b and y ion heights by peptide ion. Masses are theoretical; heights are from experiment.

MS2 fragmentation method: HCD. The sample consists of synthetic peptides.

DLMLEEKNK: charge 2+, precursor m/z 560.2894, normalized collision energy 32
147.113 11 y1
229.118 100 b2
261.156 21 y2
360.159 33 b3
380.714 7 y6(2+)
389.251 17 y3
446.234 44 y7(2+)
473.243 2 b4
502.776 10 y8(2+)
518.293 28 y4
647.336 67 y5
760.420 98 y6
891.460 80 y7
973.466 2 b8

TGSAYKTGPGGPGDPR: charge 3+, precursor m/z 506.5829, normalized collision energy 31
159.076 17 b2
175.119 4 y1
246.108 5 b3
271.140 5 y5(2+)
272.172 100 y2
299.651 1 y6(2+)
317.146 2 b4
376.688 2 y8(2+)
444.220 1 y4
489.238 2 b11(2+)
519.770 2 y11(2+)
541.273 4 y5
598.294 2 y6
601.302 5 y12(2+)
608.304 2 b6
636.820 2 y13(2+)
655.316 3 y7
680.336 6 y14(2+)
708.847 5 y15(2+)
709.352 4 b7
752.369 2 y8
766.373 2 b8
809.390 3 y9
910.438 4 y10
920.447 1 b10
977.469 1 b11
1038.533 1 y11

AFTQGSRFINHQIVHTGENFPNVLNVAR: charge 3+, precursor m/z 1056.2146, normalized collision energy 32
175.119 19 y1
219.113 6 b2
459.267 11 y4
630.318 22 b11(2+)
694.347 100 b12(2+)
750.889 78 b13(2+)
784.402 53 y14(2+)
800.423 53 b14(2+)
833.937 18 y15(2+)
868.953 36 b15(2+)
882.516 58 y8
890.479 10 y16(2+)
919.476 16 b16(2+)
947.987 8 b17(2+)
1008.526 8 b9
1012.508 17 b18(2+)
1029.584 17 y9
1069.530 12 b19(2+)
1122.569 19 b10
1143.064 16 b20(2+)
1259.628 21 b11
1272.670 13 y11
1329.691 66 y12
1387.687 13 b12
1411.710 8 b25(2+)
1430.739 62 y13
1500.771 14 b13
1567.798 37 y14
1599.839 18 b14
1666.866 22 y15

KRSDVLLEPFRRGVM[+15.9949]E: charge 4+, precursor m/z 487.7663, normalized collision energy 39
148.060 53 y1
244.135 30 b4(2+)
293.669 7 b5(2+)
350.211 8 b6(2+)
487.262 100 b4
504.258 49 y8(2+)
568.779 22 y9(2+)
586.331 51 b5
625.322 65 y10(2+)
681.864 22 y11(2+)
699.415 32 b6
731.398 6 y12(2+)

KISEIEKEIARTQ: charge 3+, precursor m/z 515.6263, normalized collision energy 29
147.076 13 y1
242.186 6 b2
248.124 6 y2
294.677 3 y5(2+)
329.218 1 b3
359.198 1 y6(2+)
404.225 9 y3
423.246 19 y7(2+)
458.261 5 b4
475.262 43 y4
479.266 18 b8(2+)
487.767 6 y8(2+)
535.808 6 b9(2+)
544.309 10 y9(2+)
571.345 11 b5
588.346 45 y5
608.830 5 y10(2+)
649.377 2 b11(2+)
652.346 100 y11(2+)
700.388 21 b6
708.888 68 y12(2+)
717.389 41 y6
828.483 6 b7
845.484 9 y7
957.525 2 b8
974.527 3 y8
1087.611 1 y9

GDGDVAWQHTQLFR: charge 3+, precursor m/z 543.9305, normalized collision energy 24
173.056 15 b2
175.119 2 y1
230.077 4 b3
322.187 1 y2
332.692 1 y5(2+)
345.104 11 b4
401.222 5 y6(2+)
435.271 2 y3
444.173 10 b5
465.251 7 y7(2+)
515.210 3 b6
558.291 37 y8(2+)
563.330 2 y4
593.809 100 y9(2+)
643.344 41 y10(2+)
664.378 3 y5
700.857 10 y11(2+)
729.368 45 y12(2+)
786.881 1 y13(2+)
801.437 6 y6
929.495 2 y7
1115.574 1 y8

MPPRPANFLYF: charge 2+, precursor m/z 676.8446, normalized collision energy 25
166.086 22 y1
229.101 8 b2
329.150 48 y2
442.234 8 y3
456.231 21 b8(2+)
512.773 51 b9(2+)
594.305 37 b10(2+)
611.324 13 y10(2+)
764.387 6 b7
911.456 22 b8
1024.540 100 b9
1124.589 23 y9
1187.603 13 b10
1221.641 10 y10

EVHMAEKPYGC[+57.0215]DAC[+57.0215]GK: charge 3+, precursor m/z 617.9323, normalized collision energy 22
147.113 14 y1
229.118 23 b2
366.177 49 b3
435.202 17 y4
497.218 28 b4
514.202 42 y9(2+)
543.258 14 b9(2+)
568.255 9 b5
578.250 9 y10(2+)
642.771 9 y11(2+)
678.290 86 y12(2+)
697.297 6 b6
709.297 15 b12(2+)
743.810 100 y13(2+)
744.816 29 b13(2+)
767.281 16 y7
812.339 43 y14(2+)
825.392 7 b7
1027.397 12 y9

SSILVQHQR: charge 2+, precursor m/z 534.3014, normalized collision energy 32
175.071 15 b2
175.119 14 y1
284.651 3 y4(2+)
288.155 55 b3
303.178 20 y2
334.185 14 y5(2+)
390.727 41 y6(2+)
401.239 27 b4
440.236 39 y3
447.269 26 y7(2+)
490.785 11 y8(2+)
500.308 5 b5
568.295 83 y4
628.366 1 b6
667.363 100 y5
765.425 2 b7
780.448 76 y6
893.532 11 y7
980.564 1 y8

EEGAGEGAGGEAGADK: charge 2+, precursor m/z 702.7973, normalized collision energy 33
147.113 6 y1
259.092 15 b2
262.140 11 y2
316.114 17 b3
333.177 7 y3
387.151 5 b4
390.198 23 y4
461.235 26 y5
590.278 9 y6
647.299 19 y7
704.321 65 y8
775.358 23 y9
832.380 100 y10
961.422 23 y11
1018.444 70 y12
1089.481 10 y13
1146.502 27 y14

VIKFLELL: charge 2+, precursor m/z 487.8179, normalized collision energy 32
132.102 100 y1
213.160 21 b2
245.186 58 y2
341.255 7 b3
374.229 3 y3
488.323 22 b4
601.407 18 b5
730.450 61 b6
762.476 74 y6
843.534 14 b7
875.560 12 y7

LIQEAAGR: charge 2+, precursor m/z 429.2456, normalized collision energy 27
175.119 2 y1
187.611 2 y4(2+)
227.175 18 b2
232.140 8 y2
252.132 1 y5(2+)
303.178 9 y3
316.162 9 y6(2+)
355.234 4 b3
372.704 5 y7(2+)
374.215 20 y4
484.277 1 b4
503.257 33 y5
555.314 1 b5
626.351 1 b6
631.316 100 y6
744.400 6 y7